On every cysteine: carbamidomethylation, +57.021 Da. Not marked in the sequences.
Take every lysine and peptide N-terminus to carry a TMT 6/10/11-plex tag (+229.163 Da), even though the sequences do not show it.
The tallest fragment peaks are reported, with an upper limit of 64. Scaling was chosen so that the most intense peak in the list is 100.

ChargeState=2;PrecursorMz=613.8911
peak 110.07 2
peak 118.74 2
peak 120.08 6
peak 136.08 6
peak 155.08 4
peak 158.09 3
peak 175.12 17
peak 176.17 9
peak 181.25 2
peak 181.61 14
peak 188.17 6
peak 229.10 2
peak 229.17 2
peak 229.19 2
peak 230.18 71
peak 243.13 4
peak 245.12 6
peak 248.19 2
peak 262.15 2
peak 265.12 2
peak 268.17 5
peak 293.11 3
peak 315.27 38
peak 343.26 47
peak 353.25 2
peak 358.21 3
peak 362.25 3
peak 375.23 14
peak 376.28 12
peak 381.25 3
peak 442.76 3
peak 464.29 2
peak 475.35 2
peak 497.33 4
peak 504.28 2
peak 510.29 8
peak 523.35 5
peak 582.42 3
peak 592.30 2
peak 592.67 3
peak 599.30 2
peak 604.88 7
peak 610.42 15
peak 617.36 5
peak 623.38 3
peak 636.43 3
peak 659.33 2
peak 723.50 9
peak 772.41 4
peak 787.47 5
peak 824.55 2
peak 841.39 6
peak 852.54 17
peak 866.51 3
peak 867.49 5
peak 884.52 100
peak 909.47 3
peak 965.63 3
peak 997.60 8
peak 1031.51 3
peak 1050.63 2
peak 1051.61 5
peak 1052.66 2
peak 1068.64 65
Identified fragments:
175.12: y1 +R
262.15: y2 +S
375.23: y3 +L
504.28: y4 +E
617.36: y5 +L
787.47: y7 +GI
884.52: y8 +P
442.76: y8++
497.33: b3 +LPG
610.42: b4 +I
723.50: b5 +L
852.54: b6 +E
965.63: b7 +L
1052.66: b8 +S
158.09: y1-NH3
245.12: y2-NH3
358.21: y3-NH3
866.51: y8-H2O
867.49: y8-NH3
824.55: a6
604.88: parent-H2O++
155.08: PG internal
243.13: LE internal
268.17: PGI internal
381.25: PGIL internal
510.29: PGILE internal
623.38: PGILEL internal
Suggested sequence: LPGILELSR [0.99]
Formula: C53[13C]4H100N13[15N]O15
Calculated monoisotopic mass: 1225.7597 Da
Intensity explained: 42%
Bonds covered: 8 of 8
Neutral mass: 1225.768 Da
Order not shown by the fragments: none

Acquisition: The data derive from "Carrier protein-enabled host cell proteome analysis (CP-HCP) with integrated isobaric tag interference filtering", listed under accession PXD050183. Sample species: Escherichia coli. Conditions of this sample: strain: DH5-alpha; material: cell lysate digest; medium: LB broth. Enzyme used for proteolysis: trypsin. Run on Orbitrap Fusion, fragmented with HCD.